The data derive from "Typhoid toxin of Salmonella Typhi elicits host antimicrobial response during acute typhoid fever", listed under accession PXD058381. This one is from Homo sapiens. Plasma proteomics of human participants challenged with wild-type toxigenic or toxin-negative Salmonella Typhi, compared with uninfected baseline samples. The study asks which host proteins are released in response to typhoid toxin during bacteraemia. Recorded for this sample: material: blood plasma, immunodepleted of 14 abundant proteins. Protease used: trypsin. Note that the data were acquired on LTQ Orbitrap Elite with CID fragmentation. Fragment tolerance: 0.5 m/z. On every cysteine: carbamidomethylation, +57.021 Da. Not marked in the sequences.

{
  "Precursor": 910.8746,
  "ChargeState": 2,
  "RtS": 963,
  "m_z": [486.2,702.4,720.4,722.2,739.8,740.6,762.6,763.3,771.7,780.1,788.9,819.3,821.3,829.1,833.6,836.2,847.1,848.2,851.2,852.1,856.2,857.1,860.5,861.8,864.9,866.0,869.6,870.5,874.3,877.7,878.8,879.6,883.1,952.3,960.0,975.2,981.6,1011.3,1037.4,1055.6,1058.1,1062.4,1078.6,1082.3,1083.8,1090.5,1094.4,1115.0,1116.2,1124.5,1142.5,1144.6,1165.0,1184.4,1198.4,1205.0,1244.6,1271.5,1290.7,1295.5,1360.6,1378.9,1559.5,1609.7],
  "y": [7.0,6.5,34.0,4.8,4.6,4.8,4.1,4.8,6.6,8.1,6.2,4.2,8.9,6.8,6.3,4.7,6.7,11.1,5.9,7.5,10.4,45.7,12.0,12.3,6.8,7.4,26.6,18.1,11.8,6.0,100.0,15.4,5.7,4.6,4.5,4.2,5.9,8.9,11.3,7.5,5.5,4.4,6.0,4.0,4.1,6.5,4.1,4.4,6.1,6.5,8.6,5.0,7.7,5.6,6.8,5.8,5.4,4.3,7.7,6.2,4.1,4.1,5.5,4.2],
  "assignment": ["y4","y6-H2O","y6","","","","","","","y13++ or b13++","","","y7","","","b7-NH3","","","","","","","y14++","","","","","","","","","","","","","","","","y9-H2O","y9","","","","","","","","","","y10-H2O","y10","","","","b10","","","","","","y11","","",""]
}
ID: TCQAW[+31.9898]SSM[+15.9949]TPHSHSR (90%)
Error: -1.1 ppm | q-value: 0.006 | Organism: Homo sapiens | Neutral mass: 1819.735 Da